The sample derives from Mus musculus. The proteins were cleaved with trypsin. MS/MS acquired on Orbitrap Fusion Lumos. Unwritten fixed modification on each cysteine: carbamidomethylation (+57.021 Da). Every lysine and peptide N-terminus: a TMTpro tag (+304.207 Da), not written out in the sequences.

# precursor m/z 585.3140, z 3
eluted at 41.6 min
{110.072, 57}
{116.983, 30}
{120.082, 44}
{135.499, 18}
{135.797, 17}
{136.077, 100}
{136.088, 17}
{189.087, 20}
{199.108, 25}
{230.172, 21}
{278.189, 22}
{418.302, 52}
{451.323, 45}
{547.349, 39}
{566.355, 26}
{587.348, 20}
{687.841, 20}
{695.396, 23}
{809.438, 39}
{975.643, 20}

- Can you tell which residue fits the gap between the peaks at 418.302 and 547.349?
  Peak-to-peak difference 129.047; matches glutamate (E), residue mass 129.043.

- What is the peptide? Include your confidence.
  LEFDYSEDK - 0.99

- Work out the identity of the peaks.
  120.082 (F immonium), 136.077 (Y immonium), 418.302 (b1), 451.323 (y1), 547.349 (b2), 566.355 (y2), 695.396 (y3), 809.438 (b4)

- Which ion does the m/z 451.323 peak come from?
  At m/z 451.323: y1, corresponding to the last residue (K), charge 1+.

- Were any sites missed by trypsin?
  None.

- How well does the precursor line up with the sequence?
  The computed m/z is 585.3095; the error is therefore +7.7 ppm.